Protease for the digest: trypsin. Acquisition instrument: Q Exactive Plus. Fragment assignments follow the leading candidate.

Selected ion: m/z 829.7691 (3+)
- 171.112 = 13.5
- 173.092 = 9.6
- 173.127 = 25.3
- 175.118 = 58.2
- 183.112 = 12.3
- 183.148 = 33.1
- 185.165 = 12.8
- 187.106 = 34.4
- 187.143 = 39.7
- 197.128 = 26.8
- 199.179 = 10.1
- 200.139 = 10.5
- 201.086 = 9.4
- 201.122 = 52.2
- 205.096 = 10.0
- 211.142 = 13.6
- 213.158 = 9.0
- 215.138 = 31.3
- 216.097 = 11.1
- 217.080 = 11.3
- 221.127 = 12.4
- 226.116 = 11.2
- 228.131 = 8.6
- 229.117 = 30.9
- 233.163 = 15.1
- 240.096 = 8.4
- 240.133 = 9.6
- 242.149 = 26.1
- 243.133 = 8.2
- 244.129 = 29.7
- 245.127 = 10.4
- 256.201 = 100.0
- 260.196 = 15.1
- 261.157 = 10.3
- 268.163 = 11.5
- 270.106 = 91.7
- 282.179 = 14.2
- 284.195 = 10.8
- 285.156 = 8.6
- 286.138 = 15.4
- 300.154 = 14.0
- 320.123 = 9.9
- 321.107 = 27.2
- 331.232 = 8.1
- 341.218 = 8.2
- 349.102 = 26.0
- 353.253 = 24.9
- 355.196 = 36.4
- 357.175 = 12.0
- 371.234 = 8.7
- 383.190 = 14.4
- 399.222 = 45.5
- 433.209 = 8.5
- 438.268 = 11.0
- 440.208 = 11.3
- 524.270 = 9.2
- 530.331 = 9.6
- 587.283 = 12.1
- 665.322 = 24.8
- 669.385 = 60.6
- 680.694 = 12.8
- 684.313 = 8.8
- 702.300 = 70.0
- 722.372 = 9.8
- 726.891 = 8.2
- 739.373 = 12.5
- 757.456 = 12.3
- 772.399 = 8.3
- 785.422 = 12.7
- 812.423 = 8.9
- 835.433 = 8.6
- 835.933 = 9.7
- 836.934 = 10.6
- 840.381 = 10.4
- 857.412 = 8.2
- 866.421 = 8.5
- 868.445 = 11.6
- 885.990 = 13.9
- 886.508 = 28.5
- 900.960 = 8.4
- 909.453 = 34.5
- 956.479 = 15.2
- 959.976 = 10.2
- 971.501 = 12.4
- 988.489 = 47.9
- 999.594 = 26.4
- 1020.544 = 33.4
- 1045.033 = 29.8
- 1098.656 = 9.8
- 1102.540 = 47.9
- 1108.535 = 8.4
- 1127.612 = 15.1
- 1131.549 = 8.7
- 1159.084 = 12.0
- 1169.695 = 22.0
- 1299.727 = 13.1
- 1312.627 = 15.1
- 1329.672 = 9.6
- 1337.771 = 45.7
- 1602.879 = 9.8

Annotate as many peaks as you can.
175.12 y1 +R, 857.41 y7, 956.48 y8 +V, 665.32 y11++ +PFE, 835.93 y14++ +EVI, 909.45 y15++ +F, 959.98 y16++ +T, 988.49 y17++ +G, 1045.03 y18++ +L, 1102.54 y19++ +D, 1159.08 y20++ +I, 171.11 b1 +[Carbamidomethyl]-L, 284.20 b2 +I, 399.22 b3 +D, 840.38 y7-NH3, 1312.63 y11-NH3, 256.20 a2, 371.23 a3, 268.16 internal VPA, 286.14 internal DLG

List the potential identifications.
  [Carbamidomethyl]-LIDLGTFEVIPFEVPAEDRNR (0.85)

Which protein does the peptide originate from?
GLNA, glutamine synthase (GLNA, B7G6Q6), residues 450 to 470.